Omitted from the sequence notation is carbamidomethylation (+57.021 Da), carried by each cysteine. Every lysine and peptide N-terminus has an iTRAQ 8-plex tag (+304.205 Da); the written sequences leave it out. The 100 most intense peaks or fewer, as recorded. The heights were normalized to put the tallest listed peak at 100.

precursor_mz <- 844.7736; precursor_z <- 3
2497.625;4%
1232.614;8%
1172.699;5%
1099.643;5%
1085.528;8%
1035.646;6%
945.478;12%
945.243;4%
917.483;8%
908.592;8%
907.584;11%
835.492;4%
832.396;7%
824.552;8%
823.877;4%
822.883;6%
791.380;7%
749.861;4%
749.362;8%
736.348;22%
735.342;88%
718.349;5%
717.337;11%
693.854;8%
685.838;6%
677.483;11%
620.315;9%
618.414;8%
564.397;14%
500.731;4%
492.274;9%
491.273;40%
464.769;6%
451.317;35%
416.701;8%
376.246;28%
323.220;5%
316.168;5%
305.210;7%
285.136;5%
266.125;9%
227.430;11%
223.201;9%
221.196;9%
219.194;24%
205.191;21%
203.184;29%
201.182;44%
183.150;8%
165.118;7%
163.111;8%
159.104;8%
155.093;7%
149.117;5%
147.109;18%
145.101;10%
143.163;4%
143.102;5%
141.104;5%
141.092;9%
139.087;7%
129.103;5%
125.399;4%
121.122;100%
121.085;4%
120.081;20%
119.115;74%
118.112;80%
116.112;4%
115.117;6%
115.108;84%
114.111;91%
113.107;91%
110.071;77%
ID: ADEDPIM[Oxidation]GFHQM[Oxidation]FLLK [near certain]
Modifications: oxidation on M7 and oxidation on M12 | Elemental formula: C100[13C]14H178N26[15N]2O32S2 | Error: -0.9 ppm | Backbone bonds with an ion: 11 of 15 | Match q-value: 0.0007 | Observed mass: 2531.299 Da
Annotation:
451.317 → y(1)
564.397 → y(2)
677.483 → y(3)
824.552 → y(4)
1099.643 → y(6)
376.246 → b(1)
491.273 → b(2)
620.315 → b(3)
735.342 → b(4)
832.396 → b(5)
945.478 → b(6)
717.337 → b(10)++
907.584 → y(5)-CH4SO
1035.646 → y(6)-CH4SO
1172.699 → y(7)-CH4SO
917.483 → a(6)
266.125 → internal-HQ
110.071 → imm H
305.210 → whole tag
113.107 → tag reporter
114.111 → tag reporter
115.108 → tag reporter
115.117 → tag reporter
116.112 → tag reporter
118.112 → tag reporter
119.115 → tag reporter
121.122 → tag reporter
492.274 → b(2) iso1
736.348 → b(4) iso1
908.592 → y(5)-CH4SO iso1

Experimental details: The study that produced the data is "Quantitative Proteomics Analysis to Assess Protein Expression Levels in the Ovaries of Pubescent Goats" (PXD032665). Material from Capra hircus was analysed. Experimental condition: strain: Anhui white goat; material: ovary; itraq mix: prepubertal and pubertal ovaries. The protease here was trypsin. MS instrument: Q Exactive HF.